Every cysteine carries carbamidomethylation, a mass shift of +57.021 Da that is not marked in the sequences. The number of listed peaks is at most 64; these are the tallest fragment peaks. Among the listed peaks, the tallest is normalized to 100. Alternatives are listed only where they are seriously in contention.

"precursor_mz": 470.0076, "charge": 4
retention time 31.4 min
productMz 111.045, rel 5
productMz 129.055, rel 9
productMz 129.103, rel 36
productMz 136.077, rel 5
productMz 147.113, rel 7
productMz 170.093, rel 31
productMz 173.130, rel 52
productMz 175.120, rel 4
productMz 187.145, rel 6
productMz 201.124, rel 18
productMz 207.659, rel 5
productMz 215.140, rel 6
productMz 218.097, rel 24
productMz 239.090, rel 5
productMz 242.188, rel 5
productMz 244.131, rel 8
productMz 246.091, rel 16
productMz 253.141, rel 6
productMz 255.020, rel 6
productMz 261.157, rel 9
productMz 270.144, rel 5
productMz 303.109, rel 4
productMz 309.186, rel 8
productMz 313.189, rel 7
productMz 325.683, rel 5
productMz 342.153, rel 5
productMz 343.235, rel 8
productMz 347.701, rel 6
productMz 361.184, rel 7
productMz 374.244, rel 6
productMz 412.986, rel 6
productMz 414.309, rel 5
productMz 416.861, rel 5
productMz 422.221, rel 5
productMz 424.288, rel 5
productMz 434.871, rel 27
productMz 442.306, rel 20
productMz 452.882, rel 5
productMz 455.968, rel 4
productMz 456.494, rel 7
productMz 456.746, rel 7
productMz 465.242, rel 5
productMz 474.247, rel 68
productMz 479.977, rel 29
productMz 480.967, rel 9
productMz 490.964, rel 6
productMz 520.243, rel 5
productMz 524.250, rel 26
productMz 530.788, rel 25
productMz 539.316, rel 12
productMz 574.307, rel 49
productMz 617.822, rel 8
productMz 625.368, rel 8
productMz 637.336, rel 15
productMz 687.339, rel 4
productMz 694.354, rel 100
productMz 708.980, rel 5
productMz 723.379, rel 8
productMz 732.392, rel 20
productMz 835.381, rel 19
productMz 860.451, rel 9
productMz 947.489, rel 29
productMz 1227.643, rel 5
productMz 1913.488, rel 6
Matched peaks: 147.113 -> y1, 261.157 -> y2, 374.244 -> y3, 309.186 -> y5^2+, 732.392 -> y6, 860.451 -> y7, 947.489 -> y8, 474.247 -> y8^2+, 530.788 -> y9^2+, 574.307 -> y10^2+, 617.822 -> y11^2+, 242.188 -> b2, 343.235 -> b3, 442.306 -> b4, 129.103 -> y1-H2O, 244.131 -> y2-NH3, 422.221 -> y7-NH3^2+, 465.242 -> y8-H2O^2+, 424.288 -> b4-H2O, 539.316 -> b5-NH3, 625.368 -> b6-H2O, 313.189 -> b6-H2O^2+, 414.309 -> a4
Top hit: KITVNSSSLSQDDKINK
Match confidence: very strong
Modified residues: none
Theoretical neutral mass: 1875.9902 Da
Error: +5.9 ppm
Matched intensity: 41%
Observed mass: 1876.001 Da
Stretches of unproven order: K1-I2, N5-S6, D13-K14

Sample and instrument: The sample analysed here came from Homo sapiens. Digest: trypsin. The fragmentation method was HCD.